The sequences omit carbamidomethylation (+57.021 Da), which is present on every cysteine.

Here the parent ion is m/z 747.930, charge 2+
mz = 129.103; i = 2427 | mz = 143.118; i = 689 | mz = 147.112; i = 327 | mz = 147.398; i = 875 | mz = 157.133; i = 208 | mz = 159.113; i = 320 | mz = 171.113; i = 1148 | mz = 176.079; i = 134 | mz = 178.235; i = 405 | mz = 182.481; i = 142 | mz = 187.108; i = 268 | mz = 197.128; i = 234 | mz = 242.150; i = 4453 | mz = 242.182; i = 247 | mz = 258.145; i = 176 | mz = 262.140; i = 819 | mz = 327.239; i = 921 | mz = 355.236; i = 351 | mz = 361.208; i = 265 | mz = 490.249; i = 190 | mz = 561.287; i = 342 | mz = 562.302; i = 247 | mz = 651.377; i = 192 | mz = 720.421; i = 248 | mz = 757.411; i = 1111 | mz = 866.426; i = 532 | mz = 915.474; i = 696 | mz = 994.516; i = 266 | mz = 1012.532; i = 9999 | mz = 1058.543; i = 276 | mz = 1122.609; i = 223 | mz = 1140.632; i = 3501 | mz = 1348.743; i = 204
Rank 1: GLAIKPGTPVAEVDK
Certainty: 99%
Other candidates: none found
Modified residues: none | Bond coverage: 11 of 14 | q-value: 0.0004 | Protein's organism: Trichoplusia ni | Measured neutral mass: 1493.845 Da
Fragment assignments:
y10	1012.532
b3	242.150
y11	1140.632
y1-H2O	129.103
b2	171.113
y7	757.411
a4	327.239
y2	262.140
y9	915.474
a2	143.118
b4	355.236
y5	561.287
y1	147.112
y10-H2O	994.516
y3	361.208
y11-NH3^2+	562.302
internal-PV	197.128
y11-H2O	1122.609
b14	1348.743
y4	490.249

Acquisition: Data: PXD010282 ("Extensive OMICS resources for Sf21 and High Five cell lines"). The study's record names Spodoptera frugiperda and Trichoplusia ni. Recorded for this sample: strain: High Five; material: cells; extract: tryptic peptides, high pH reversed-phase prefractionated; method: MaxQuant Andromeda peak list, HCD FTMS. Cleaved with trypsin. Fragment peaks have been charge-reduced to 1+ wherever their charge could be determined.